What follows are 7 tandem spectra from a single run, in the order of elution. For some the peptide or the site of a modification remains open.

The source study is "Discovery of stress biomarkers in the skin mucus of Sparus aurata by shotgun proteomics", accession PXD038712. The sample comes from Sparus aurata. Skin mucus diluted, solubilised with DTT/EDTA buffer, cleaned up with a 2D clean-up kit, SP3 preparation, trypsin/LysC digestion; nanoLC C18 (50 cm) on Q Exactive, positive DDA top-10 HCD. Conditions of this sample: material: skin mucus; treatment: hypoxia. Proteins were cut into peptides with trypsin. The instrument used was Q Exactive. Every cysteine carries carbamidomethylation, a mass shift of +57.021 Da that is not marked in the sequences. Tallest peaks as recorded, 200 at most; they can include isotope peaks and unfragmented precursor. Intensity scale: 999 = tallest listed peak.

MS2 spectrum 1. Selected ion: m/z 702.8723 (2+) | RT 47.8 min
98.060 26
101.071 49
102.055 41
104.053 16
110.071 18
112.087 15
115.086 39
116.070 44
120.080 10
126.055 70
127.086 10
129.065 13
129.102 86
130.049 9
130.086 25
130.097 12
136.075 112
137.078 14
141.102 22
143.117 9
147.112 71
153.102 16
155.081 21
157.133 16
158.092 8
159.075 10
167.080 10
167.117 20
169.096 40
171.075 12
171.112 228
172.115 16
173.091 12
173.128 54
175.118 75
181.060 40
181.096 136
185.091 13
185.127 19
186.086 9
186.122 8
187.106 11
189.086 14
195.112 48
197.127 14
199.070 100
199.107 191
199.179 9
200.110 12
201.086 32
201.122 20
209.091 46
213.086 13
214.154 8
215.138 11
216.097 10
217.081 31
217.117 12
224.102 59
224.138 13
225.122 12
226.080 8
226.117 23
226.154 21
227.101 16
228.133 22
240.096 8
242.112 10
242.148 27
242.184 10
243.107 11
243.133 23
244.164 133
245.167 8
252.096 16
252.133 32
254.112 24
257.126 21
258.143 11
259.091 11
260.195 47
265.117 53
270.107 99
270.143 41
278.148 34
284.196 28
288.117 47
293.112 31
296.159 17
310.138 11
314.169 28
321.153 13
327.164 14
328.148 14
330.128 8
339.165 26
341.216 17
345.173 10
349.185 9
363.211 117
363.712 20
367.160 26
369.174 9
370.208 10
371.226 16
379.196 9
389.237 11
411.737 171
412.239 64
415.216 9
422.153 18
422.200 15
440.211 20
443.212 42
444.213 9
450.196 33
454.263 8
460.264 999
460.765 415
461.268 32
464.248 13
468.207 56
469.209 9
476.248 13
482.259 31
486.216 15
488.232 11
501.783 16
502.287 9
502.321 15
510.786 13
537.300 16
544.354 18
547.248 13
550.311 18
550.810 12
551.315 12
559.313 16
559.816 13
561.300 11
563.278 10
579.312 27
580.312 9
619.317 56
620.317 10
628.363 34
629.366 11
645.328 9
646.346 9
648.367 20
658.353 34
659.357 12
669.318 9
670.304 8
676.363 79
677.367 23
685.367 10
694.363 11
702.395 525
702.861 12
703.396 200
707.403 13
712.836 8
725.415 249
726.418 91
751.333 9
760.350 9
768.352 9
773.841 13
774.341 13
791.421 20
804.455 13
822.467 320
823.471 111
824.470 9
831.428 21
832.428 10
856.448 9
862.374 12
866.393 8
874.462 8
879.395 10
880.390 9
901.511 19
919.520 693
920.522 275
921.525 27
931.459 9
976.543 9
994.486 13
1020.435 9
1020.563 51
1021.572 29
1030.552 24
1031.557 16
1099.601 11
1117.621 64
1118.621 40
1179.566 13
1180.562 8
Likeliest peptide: ESAPTPPPPSSLPK
Probability correct: 0.99
Other possibilities: n/a
PTMs: none
Calculated monoisotopic mass: 1403.7296 Da
Error: +0.3 ppm
Residues whose order the peaks leave open: E1-S2, P9-L12
Fragment annotation: 460.264 y9^2+, 919.520 y9, 460.765 y9^2+ M+1, 822.467 y8, 920.522 y9 M+1, 725.415 y7, 171.112 internal PT-CO, 199.107 internal PT, 411.737 y8^2+, 181.096 internal PT-H2O, 244.164 y2, 363.211 y7^2+, 823.471 y8 M+1, 199.070 b2-H2O, 270.107 b3-H2O, 726.418 y7 M+1, 129.102 y1-H2O, 147.112 y1, 412.239 y8^2+ M+1, 1117.621 y11, 468.207 b5-H2O, 173.128 internal SL-CO, 1020.563 y10, 195.112 internal PP, 288.117 b3, 270.143 internal APT, 102.055 a1, 169.096 internal AP, 1118.621 y11 M+1, 628.363 y6, 278.148 internal PTP-H2O, 252.133 internal APT-H2O, 461.268 y9^2+ M+2, 482.259 internal PPSSL, 217.081 b2, 1021.572 y10 M+1, 921.525 y9 M+2, 579.312 internal PPPSSL, 367.160 b4-H2O, 130.086 y1-NH3, 141.102 internal AP-CO, 226.154 y2-H2O, 167.117 internal PP-CO, 363.712 y7^2+ M+1, 201.122 internal SL, 901.511 y9-H2O, 550.311 y11-H2O^2+, 296.159 internal PTP, 559.313 y11^2+, 501.783 y10-H2O^2+, 172.115 internal PT-CO M+1, 486.216 b5, 189.086 a2, 804.455 y8-H2O, 707.403 y7-H2O, 510.786 y10^2+, 476.248 internal PPPPS, 185.091 internal PS, 559.816 y11^2+ M+1, 200.110 internal PT M+1, 550.810 y11-H2O^2+ M+1, 551.315 y11-H2O^2+ M+2, 1099.601 y11-H2O, 629.366 y6 M+1, 563.278 internal PPPPSS, 167.080 internal PS-H2O, 159.075 internal SA, 502.287 y10-H2O^2+ M+1, 824.470 y8 M+2, 469.209 b5-H2O M+1, 369.174 internal PPSS, 580.312 internal PPPSSL M+1, 379.196 internal PPPS, 245.167 y2 M+1

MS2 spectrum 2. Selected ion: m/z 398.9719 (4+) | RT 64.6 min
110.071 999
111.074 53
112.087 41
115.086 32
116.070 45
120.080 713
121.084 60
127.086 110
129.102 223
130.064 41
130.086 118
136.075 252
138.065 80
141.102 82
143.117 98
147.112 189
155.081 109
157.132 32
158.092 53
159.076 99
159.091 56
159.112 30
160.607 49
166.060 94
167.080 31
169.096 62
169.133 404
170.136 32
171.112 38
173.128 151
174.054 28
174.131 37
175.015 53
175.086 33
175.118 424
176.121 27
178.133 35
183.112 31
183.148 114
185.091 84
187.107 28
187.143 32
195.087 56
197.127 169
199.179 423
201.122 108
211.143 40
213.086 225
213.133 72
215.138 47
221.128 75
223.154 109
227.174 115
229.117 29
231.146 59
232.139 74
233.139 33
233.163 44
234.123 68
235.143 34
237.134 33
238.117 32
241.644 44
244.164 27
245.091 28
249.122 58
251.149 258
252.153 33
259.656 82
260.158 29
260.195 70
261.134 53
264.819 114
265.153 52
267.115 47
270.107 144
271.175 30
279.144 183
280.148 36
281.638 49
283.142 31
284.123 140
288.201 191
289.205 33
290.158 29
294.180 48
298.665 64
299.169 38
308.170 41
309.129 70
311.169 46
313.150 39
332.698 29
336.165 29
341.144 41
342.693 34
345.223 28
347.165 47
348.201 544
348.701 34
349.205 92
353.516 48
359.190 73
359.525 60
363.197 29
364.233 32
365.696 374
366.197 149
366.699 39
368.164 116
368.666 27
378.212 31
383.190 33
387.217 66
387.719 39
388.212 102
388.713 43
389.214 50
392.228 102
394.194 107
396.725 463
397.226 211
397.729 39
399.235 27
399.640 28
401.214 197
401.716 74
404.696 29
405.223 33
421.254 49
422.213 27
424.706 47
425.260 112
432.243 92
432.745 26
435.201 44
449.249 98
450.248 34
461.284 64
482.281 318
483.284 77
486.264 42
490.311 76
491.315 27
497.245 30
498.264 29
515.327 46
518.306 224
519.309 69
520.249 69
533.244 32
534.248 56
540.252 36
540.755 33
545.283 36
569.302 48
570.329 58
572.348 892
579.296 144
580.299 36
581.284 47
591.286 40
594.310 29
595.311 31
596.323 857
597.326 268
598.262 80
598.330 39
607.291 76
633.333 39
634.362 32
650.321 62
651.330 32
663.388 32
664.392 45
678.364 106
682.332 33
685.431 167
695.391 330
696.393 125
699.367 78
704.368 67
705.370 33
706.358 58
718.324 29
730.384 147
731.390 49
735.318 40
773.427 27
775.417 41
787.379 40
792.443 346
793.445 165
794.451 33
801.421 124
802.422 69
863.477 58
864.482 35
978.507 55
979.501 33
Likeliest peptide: PIHLGPDAPVNGHIR
Probability correct: 0.99
Other possibilities: n/a
PTMs: none
Calculated monoisotopic mass: 1591.8583 Da
Error: +0.1 ppm
Residues whose order the peaks leave open: P1-I2
Fragment annotation: 110.071 Imm-H, 596.323 y5, 348.201 b3, 396.725 y7^2+, 175.118 y1, 169.133 internal PV-CO, 365.696 b7^2+, 792.443 y7, 695.391 y6, 482.281 y4, 597.326 y5 M+1, 251.149 internal IH, 213.086 internal PD, 518.306 b5, 397.226 y7^2+ M+1, 401.214 b8^2+, 288.201 y2, 197.127 internal PV, 793.445 y7 M+1, 366.197 b7^2+ M+1, 730.384 b7, 270.107 internal GPD, 579.296 y5-NH3, 284.123 internal PDA, 696.393 y6 M+1, 801.421 b8, 264.819 y7^3+, 183.148 a2, 425.260 y3, 127.086 internal GP-CO, 223.154 internal IH-CO, 155.081 internal GP, 678.364 y6-NH3, 388.212 y7-NH3^2+, 143.117 internal LG-CO, 349.205 b3 M+1, 432.243 y8^2+, 185.091 internal PD-CO, 141.102 internal AP-CO, 259.656 b5^2+, 483.284 y4 M+1, 490.311 a5, 401.716 b8^2+ M+1, 359.190 y10^3+, 213.133 y3^2+, 309.129 internal NGH, 802.422 b8 M+1, 519.309 b5 M+1, 298.665 y5^2+, 461.284 b4, 169.096 internal AP, 359.525 y10^3+ M+1, 231.146 b4^2+, 863.477 y8, 195.087 internal GH, 978.507 y9, 111.074 Imm-H M+1, 158.092 y1-NH3, 265.153 y7^3+ M+1, 731.390 b7 M+1, 421.254 internal IHLG, 311.169 internal PVN, 241.644 y4^2+, 388.713 y7-NH3^2+ M+1, 308.170 internal HLG, 341.144 internal GPDA, 775.417 y7-NH3, 112.087 Imm-R-NH3, 211.143 b2, 598.330 y5 M+2, 366.699 b7^2+ M+2, 397.729 y7^2+ M+2, 299.169 y5^2+ M+1, 171.112 internal LG, 580.299 y5-NH3 M+1, 864.482 y8 M+1, 289.205 y2 M+1, 794.451 y7 M+2, 405.223 internal HLGP, 252.153 internal IH M+1, 383.190 internal LGPD, 170.136 internal PV-CO M+1, 364.233 internal IHL, 271.175 y2-NH3, 260.158 b5^2+ M+1, 773.427 a8, 491.315 a5 M+1, 422.213 internal NGHI, 176.121 y1 M+1, 432.745 y8^2+ M+1

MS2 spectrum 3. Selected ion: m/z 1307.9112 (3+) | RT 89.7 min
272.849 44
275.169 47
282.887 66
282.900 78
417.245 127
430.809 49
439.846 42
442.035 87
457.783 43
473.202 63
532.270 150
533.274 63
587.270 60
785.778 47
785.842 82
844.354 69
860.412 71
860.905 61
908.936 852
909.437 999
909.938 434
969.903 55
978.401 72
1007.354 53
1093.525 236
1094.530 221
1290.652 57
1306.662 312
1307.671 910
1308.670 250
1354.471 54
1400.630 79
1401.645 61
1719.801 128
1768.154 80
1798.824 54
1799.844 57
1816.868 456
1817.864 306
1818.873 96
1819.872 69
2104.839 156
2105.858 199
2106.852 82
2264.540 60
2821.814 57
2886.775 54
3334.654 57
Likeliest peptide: SPPTTQTQEQKDDDDEGTMPPYDDQTQNLIDAAQK with an M+1 precursor
Probability correct: 0.55
Other possibilities: none of these (confidence 0.45)
Fragment annotation: 909.437 y16^2+ M+1, 908.936 y16^2+, 1816.868 y16, 909.938 y16^2+ M+2, 1817.864 y16 M+1, 2105.858 b19 M+1, 2104.839 b19, 532.270 y5, 1719.801 y15, 417.245 y4, 1818.873 y16 M+2, 2106.852 b19 M+2, 978.401 b18-H2O^2+, 860.412 y15^2+, 1819.872 y16 M+3, 533.274 y5 M+1, 473.202 internal PPYD, 1798.824 y16-H2O, 275.169 y2

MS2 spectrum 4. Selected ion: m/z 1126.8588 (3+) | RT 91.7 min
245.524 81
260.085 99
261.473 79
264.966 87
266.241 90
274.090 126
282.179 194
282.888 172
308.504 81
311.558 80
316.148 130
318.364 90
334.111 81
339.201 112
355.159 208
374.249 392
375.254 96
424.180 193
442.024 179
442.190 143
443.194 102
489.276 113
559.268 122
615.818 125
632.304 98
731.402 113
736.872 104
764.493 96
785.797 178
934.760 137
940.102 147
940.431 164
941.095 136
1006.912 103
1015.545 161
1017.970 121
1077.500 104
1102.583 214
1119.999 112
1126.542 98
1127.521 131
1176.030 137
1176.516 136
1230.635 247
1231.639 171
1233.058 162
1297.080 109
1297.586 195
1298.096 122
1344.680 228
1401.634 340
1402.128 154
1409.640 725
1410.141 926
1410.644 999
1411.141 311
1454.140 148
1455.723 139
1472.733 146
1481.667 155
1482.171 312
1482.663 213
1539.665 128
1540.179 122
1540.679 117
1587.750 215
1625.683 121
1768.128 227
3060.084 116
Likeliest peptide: VSLDGSPQELNSDSMQTDQNGASGGGLLEDAKR with an M+2 precursor
Probability correct: 0.85
Other possibilities: none of these (confidence 0.15)
PTMs: none
Calculated monoisotopic mass: 3375.5485 Da
Residues whose order the peaks leave open: V1-D4, G5-S6, P7-Q8, E9-L10, N11-D13, S14-T17, G21-A22, G24-L27, L28-E29, A31-R33
Fragment annotation: 1410.644 y27^2+ M+2, 1410.141 y27^2+ M+1, 1409.640 y27^2+, 374.249 y3, 1482.171 y29^2+ M+1, 1411.141 y27^2+ M+3, 1230.635 y13, 1344.680 y14, 1587.750 y16, 1102.583 y11, 1482.663 y29^2+ M+2, 355.159 internal PQE, 1297.586 y25^2+ M+1, 282.179 b3-H2O, 1231.639 y13 M+1, 1015.545 y10, 1481.667 y29^2+, 1472.733 y15, 442.190 internal SPQE, 1455.723 y15-NH3, 1176.030 y23^2+, 316.148 internal SLD, 615.818 y13^2+, 559.268 b6, 1298.096 y25^2+ M+2, 1017.970 y20^2+, 731.402 y6, 489.276 y4, 1297.080 y25^2+, 736.872 y15^2+, 260.085 internal DGS, 375.254 y3 M+1

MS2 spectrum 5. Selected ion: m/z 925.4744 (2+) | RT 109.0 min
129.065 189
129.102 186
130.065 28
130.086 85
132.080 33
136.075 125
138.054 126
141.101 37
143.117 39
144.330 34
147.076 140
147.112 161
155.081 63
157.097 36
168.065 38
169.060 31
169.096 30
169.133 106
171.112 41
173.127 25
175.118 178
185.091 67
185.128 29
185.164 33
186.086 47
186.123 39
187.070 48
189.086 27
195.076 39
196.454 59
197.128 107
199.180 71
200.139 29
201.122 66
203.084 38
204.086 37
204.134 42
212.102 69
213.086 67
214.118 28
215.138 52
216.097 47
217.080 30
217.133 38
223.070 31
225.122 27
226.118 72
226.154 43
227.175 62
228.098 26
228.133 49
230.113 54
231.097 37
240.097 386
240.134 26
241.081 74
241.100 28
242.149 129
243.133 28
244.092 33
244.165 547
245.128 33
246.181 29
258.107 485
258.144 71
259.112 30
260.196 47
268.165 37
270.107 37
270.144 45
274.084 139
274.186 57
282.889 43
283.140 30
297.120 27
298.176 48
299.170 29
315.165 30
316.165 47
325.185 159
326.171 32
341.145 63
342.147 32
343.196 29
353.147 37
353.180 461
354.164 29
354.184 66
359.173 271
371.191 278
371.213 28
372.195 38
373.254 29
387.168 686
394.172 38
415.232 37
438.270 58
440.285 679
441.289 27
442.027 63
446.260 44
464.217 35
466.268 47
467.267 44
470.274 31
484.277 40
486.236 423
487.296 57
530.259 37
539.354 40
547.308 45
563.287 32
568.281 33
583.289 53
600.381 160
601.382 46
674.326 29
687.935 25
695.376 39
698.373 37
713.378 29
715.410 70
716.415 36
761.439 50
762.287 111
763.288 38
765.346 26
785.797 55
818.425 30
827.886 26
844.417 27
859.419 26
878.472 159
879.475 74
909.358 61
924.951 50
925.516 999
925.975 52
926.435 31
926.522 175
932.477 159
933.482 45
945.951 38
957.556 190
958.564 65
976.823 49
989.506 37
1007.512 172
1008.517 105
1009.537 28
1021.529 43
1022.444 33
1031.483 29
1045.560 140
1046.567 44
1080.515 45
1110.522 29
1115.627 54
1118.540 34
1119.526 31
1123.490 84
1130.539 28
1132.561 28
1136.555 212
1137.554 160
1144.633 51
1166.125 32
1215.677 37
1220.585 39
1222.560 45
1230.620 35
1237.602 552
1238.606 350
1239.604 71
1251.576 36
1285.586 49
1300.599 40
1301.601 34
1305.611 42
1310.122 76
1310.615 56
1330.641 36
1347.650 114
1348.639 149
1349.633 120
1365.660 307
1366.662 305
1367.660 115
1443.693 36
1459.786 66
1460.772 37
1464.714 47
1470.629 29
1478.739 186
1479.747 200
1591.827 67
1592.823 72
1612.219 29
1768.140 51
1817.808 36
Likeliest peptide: EQLLQTEEYDLNVVR with an M+1 precursor
Probability correct: 0.99
Other possibilities: n/a
PTMs: none
Calculated monoisotopic mass: 1847.9265 Da
Residues whose order the peaks leave open: E1-Q2
Fragment annotation: 1237.602 y10, 258.107 b2, 353.180 b3-H2O, 240.097 b2-H2O, 1238.606 y10 M+1, 1365.660 y11, 1366.662 y11 M+1, 371.191 b3, 1136.555 y9, 1479.747 y12 M+1, 1478.739 y12, 175.118 y1, 1007.512 y8, 1137.554 y9 M+1, 600.381 y5, 878.472 y7, 1348.639 y11-NH3, 136.075 Imm-Y, 1349.633 y11-NH3 M+1, 1367.660 y11 M+2, 1347.650 y11-H2O, 1008.517 y8 M+1, 241.081 b2-NH3, 879.475 y7 M+1, 1592.823 y13 M+1, 1239.604 y10 M+2, 715.410 y6, 1591.827 y13, 354.184 b3-H2O M+1, 274.186 y2, 487.296 y4, 230.113 a2, 466.268 b4-H2O, 601.382 y5 M+1, 484.277 b4, 695.376 b6-H2O, 1220.585 y10-NH3, 372.195 b3 M+1, 989.506 y8-H2O, 716.415 y6 M+1, 1118.540 y9-H2O, 470.274 y4-NH3, 1119.526 y9-NH3, 259.112 b2 M+1, 713.378 b6, 674.326 y11-H2O^2+, 354.164 b3-NH3, 343.196 a3, 373.254 y3, 241.100 b2-H2O M+1

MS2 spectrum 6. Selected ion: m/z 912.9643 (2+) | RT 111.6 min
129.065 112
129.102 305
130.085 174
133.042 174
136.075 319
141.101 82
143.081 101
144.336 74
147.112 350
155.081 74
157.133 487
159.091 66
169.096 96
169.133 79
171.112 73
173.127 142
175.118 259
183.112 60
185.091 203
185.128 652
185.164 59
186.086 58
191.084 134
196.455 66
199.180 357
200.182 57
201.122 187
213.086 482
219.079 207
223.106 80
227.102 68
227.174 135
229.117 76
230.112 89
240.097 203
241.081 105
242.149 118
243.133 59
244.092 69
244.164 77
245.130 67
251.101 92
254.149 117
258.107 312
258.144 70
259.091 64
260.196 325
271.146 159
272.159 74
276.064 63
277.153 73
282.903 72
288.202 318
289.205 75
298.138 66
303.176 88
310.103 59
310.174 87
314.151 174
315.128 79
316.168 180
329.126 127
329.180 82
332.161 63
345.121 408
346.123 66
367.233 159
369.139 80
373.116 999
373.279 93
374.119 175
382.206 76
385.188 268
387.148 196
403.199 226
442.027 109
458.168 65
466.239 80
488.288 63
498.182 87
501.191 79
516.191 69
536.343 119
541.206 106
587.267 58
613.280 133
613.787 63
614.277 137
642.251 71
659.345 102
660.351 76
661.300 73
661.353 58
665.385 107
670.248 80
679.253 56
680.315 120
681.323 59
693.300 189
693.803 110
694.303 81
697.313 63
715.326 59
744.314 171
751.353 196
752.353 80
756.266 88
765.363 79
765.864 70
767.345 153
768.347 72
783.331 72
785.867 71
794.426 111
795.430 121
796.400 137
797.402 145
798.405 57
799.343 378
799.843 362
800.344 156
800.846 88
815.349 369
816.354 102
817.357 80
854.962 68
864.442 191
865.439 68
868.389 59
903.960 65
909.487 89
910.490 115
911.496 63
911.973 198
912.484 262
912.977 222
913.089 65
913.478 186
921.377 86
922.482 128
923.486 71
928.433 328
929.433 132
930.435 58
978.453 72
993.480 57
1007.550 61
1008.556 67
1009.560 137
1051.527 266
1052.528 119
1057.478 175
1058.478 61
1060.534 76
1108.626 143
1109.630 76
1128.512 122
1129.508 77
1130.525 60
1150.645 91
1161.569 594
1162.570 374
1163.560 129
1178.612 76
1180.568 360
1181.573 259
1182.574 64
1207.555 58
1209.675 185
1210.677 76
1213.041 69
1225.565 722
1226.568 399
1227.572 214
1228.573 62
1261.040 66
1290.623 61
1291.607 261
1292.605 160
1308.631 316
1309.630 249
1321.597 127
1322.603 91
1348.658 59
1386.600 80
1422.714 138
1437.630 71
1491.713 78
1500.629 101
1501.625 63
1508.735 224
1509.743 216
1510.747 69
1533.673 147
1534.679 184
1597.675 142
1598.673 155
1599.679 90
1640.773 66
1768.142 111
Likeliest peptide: ALMSLQEEQEEYILK with an M+1 precursor
Probability correct: 0.99
Other possibilities: n/a
PTMs: none
Calculated monoisotopic mass: 1822.9023 Da
Residues whose order the peaks leave open: A1-L2
Fragment annotation: 185.128 b2, 157.133 a2, 1180.568 y9, 147.112 y1, 260.196 y2, 136.075 Imm-Y, 1308.631 y10, 129.102 y1-H2O, 385.188 b4-H2O, 1051.527 y8, 1291.607 y10-NH3, 1181.573 y9 M+1, 1309.630 y10 M+1, 403.199 b4, 1508.735 y12, 1509.743 y12 M+1, 387.148 internal QEE, 316.168 b3, 130.085 y1-NH3, 314.151 internal LMS-H2O, 1292.605 y10-NH3 M+1, 922.482 y7, 795.430 y6 M+1, 536.343 y4, 1052.528 y8 M+1, 794.426 y6, 665.385 y5, 373.279 y3, 329.180 internal SLQ, 369.139 internal QEE-H2O, 1491.713 y12-NH3, 923.486 y7 M+1, 516.191 internal EEQE, 1510.747 y12 M+2, 1182.574 y9 M+2, 332.161 internal LMS, 1290.623 y10-H2O

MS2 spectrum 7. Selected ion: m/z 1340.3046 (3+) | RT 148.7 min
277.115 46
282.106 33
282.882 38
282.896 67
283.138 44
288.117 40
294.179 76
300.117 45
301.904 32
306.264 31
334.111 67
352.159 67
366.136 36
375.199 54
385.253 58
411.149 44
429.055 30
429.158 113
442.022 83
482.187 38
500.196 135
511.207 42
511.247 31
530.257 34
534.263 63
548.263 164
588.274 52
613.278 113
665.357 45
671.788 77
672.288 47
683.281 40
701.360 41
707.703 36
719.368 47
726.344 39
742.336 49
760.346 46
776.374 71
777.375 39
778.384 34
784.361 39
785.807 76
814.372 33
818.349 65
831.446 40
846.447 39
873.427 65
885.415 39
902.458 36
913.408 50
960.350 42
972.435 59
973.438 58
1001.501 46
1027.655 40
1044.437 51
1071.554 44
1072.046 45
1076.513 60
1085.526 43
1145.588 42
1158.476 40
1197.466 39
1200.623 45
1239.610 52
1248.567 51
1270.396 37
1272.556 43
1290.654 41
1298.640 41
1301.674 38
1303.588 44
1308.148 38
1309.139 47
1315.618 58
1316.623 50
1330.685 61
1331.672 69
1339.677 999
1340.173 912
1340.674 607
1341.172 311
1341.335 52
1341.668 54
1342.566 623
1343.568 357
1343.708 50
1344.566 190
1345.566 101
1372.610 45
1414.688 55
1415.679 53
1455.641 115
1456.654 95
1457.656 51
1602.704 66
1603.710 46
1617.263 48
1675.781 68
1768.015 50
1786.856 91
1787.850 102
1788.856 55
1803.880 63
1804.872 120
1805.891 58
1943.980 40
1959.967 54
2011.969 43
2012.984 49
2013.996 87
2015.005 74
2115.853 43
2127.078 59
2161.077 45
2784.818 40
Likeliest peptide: ILGSNFSPGQNAEVFELPDSEALFLPSNMDSSQMAFK with an M+1 precursor
Probability correct: 0.90
Other possibilities: n/a
PTMs: none
Calculated monoisotopic mass: 4016.8812 Da
Residues whose order the peaks leave open: I1-S7, P8-Q10, N11-E13, F15-L17, P18-E21, A22-L23, P26-S27, D30-A35, F36-K37
Fragment annotation: 1342.566 y12, 1343.568 y12 M+1, 1344.566 y12 M+2, 500.196 internal PDSEA, 1804.872 b17 M+1, 1455.641 y13, 429.158 internal PDSE, 613.278 internal PDSEAL, 1787.850 y16 M+1, 1345.566 y12 M+3, 1456.654 y13 M+1, 1786.856 y16, 671.788 y12^2+, 294.179 y2, 1602.704 y14, 1803.880 b17, 1315.618 b13, 1788.856 y16 M+2, 1414.688 b14, 1044.437 y9, 1457.656 y13 M+2, 913.408 y8, 1316.623 b13 M+1, 672.288 y12^2+ M+1, 719.368 b7, 1001.501 b10, 1603.710 y14 M+1, 300.117 internal PDS, 283.138 internal PGQ, 701.360 b7-H2O, 1158.476 y10, 288.117 internal SEA, 885.415 y16-NH3^2+, 282.106 internal PDS-H2O